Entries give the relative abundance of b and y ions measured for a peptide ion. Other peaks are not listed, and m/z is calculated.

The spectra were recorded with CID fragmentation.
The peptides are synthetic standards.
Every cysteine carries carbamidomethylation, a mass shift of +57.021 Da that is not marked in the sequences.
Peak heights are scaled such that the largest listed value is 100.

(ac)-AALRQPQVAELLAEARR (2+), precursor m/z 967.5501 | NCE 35
298.1761	1	b3
402.2572	5	y3
453.7614	2	b8^2
454.2773	10	b4
489.2800	1	b9^2
514.7960	1	y9^2
553.8013	5	b10^2
582.3358	6	b5
610.3433	3	b11^2
666.8853	2	b12^2
676.8859	1	y12^2
702.4039	1	b13^2
740.9152	2	y13^2
802.4437	1	b15^2
807.4471	3	b7
818.9657	2	y14^2
828.5050	9	y7
875.5078	1	y15^2
880.4943	100	b16^2
906.5156	5	b8
911.0263	3	y16^2
977.5527	2	b9
1106.5953	19	b10
1219.6793	3	b11
1332.7634	4	b12
1352.7645	4	y12
1403.8005	5	b13
1480.8230	2	y13
1532.8431	20	b14
1603.8802	5	b15
1759.9813	43	b16

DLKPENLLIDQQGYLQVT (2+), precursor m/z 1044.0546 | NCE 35
347.1925	3	y3
357.2133	3	b3
454.2660	4	b4
460.2766	6	y4
583.3086	5	b5
623.3399	1	y5
680.3614	25	y6
697.3515	7	b6
808.4199	45	y7
810.4356	21	b7
814.4199	5	b14^2
870.9620	12	b15^2
923.5197	32	b8
929.9991	13	y16^2
934.9913	36	b16^2
936.4785	15	y8
984.5255	100	b17^2
986.5411	9	y17^2
1036.6038	3	b9
1051.5055	8	y9
1151.6306	24	b10
1164.5895	19	y10
1277.6736	12	y11
1279.6892	13	b11
1390.7577	6	y12
1407.7478	21	b12
1464.7693	6	b13
1504.8005	2	y13
1627.8326	17	b14
1730.8960	23	y15
1740.9166	23	b15

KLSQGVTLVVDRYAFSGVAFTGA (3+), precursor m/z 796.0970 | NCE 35
242.1863	1	b2
248.1241	5	y3
329.2183	1	b3
357.7109	1	b7^2
395.1925	6	y4
457.2769	2	b4
466.2296	13	y5
513.3213	1	b10^2
514.2984	2	b5
565.2980	2	y6
570.8348	2	b11^2
613.3668	2	b6
622.3195	8	y7
623.8144	3	y12^2
648.8853	6	b12^2
681.3279	3	y13^2
709.3515	15	y8
714.4145	11	b7
730.8621	13	y14^2
765.9355	42	b14^2
780.3963	3	y15^2
827.4985	3	b8
839.4698	42	b15^2
856.4199	16	y9
882.9858	16	b16^2
887.4622	2	y17^2
911.4965	6	b17^2
927.4570	3	y10
961.0307	100	b18^2
965.5071	1	y19^2
996.5493	73	b19^2
1025.6354	3	b10
1029.5364	6	y20^2
1070.0835	78	b20^2
1073.0524	5	y21^2
1090.5204	3	y11
1120.6073	16	b21^2
1129.5944	5	y22^2
1149.1180	2	b22^2

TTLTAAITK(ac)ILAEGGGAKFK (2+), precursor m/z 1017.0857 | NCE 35
294.1812	4	y2
316.1867	1	b3
422.2762	7	y3
488.2715	2	b5
493.3133	3	y4
528.8186	2	b10^2
545.8164	2	y11^2
550.3348	6	y5
559.3086	9	b6
585.3607	2	b11^2
607.3562	10	y6
620.8792	1	b12^2
664.3777	58	y7
672.3926	7	b7
681.3930	2	y13^2
685.4005	4	b13^2
713.9113	2	b14^2
737.9351	9	y14^2
742.4219	2	b15^2
773.4404	18	b8
793.4203	40	y8
806.4512	4	b17^2
808.9722	6	y16^2
859.4960	36	y17^2
864.4574	84	y9
870.4987	5	b18^2
916.0380	29	y18^2
943.5459	20	b9
966.5618	4	y19^2
977.5414	78	y10
1056.6299	14	b10
1090.6255	61	y11
1169.7140	10	b11
1240.7511	6	b12
1260.7311	45	y12
1361.7787	100	y13
1369.7937	4	b13
1426.8152	3	b14
1474.8628	39	y14
1483.8367	1	b15
1540.8582	2	b16
1545.8999	28	y15
1611.8953	3	b17
1616.9370	9	y16
1717.9847	3	y17
1739.9902	2	b18
1887.0586	3	b19

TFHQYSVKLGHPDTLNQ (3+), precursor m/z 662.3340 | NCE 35
249.1234	1	b2
261.1194	3	y2
386.1823	2	b3
514.2408	3	b4
552.7955	2	b9^2
561.7988	8	y10^2
581.3062	3	b10^2
611.3329	1	y11^2
649.8356	20	b11^2
677.3042	2	b5
687.3308	5	y6
698.3621	2	b12^2
736.3806	3	y13^2
755.8755	5	b13^2
764.3362	1	b6
800.4099	4	y14^2
806.3994	4	b14^2
863.4046	42	b7
868.9394	14	y15^2
881.4112	2	y8
919.9628	100	b16^2
994.4952	1	y9

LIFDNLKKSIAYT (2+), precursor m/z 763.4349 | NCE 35
227.1754	6	b2
283.1288	9	y2
341.6921	1	y6^2
374.2438	3	b3
462.2816	3	y8^2
486.7975	1	b8^2
489.2708	7	b4
519.3031	10	y9^2
530.3135	2	b9^2
576.8166	15	y10^2
586.8555	14	b10^2
603.3137	9	b5
622.3741	17	b11^2
650.3508	100	y11^2
682.3770	22	y6
703.9058	69	b12^2
706.8928	14	y12^2
716.3978	13	b6
810.4720	20	y7
844.4927	4	b7
923.5560	7	y8
972.5877	13	b8
1037.5990	14	y9
1059.6198	6	b9
1152.6259	9	y10
1172.7037	19	b10
1243.7408	21	b11
1299.6943	17	y11

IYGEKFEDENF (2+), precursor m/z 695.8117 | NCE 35
277.1547	37	b2
280.1292	20	y2
334.1761	6	b3
409.1718	5	y3
463.2187	17	b4
464.7060	3	y7^2
491.7295	5	b8^2
524.1987	15	y4
556.2507	15	b9^2
557.7380	3	y9^2
591.3137	19	b5
613.2722	78	b10^2
639.2697	20	y10^2
653.2413	6	y5
738.3821	16	b6
800.3098	15	y6
867.4247	48	b7
928.4047	20	y7
982.4517	28	b8
1057.4473	4	y8
1111.4943	58	b9
1114.4688	100	y9
1225.5371	17	b10
1277.5321	6	y10

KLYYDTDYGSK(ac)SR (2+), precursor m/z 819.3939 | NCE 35
242.1863	2	b2
262.1510	2	y2
370.1903	3	y6^2
405.2496	10	b3
432.2565	5	y3
519.2885	7	y4
560.2533	1	b9^2
568.3130	13	b4
576.3100	32	y5
617.2728	2	y10^2
683.3399	39	b5
698.8044	4	y11^2
739.3734	100	y6
755.3464	10	y12^2
784.3876	8	b6
854.4003	26	y7
899.4146	53	b7
955.4479	75	y8
1062.4779	11	b8
1070.4749	65	y9
1119.4993	3	b9
1206.5314	3	b10
1233.5382	67	y10
1376.6368	4	b11
1396.6016	78	y11
1463.6689	3	b12
1509.6857	27	y12